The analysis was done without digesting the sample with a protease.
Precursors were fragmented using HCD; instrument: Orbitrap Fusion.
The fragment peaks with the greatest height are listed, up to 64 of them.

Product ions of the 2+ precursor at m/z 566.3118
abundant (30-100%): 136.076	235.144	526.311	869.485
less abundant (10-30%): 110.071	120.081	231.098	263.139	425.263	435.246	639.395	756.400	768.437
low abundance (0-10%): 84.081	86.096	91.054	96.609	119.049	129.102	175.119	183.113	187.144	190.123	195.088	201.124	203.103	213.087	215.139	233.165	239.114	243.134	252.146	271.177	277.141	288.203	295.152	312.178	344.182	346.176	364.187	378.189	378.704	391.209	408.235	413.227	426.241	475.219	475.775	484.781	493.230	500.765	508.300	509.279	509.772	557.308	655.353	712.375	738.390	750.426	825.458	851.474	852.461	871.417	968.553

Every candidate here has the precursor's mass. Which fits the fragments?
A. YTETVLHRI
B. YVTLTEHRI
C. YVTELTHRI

(C)
b and y ion matches: 5 for A, 11 for B and 13 for C.

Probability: 0.99
Fragment annotation:
86.096: L/I immonium
110.071: H immonium
136.076: Y immonium
183.113: internal VT-H2O
187.144: internal LT-CO
201.124: internal VT
203.103: internal TE-CO
213.087: internal TE-H2O
215.139: internal LT
231.098: internal TE
235.144: a2
239.114: internal TH
243.134: internal EL
263.139: b2
271.177: y2-NH3
288.203: y2
344.182: internal TEL
346.176: b3-H2O
364.187: b3
408.235: y3-NH3
425.263: y3
426.241: y7-H2O^2+
435.246: y7^2+
475.219: b4-H2O
475.775: y8-H2O^2+
484.781: y8^2+
493.230: b4
500.765: b8^2+
508.300: y4-H2O
509.279: y4-NH3
526.311: y4
557.308: parent-H2O^2+
639.395: y5
750.426: y6-H2O
768.437: y6
851.474: y7-H2O
852.461: y7-NH3
869.485: y7
968.553: y8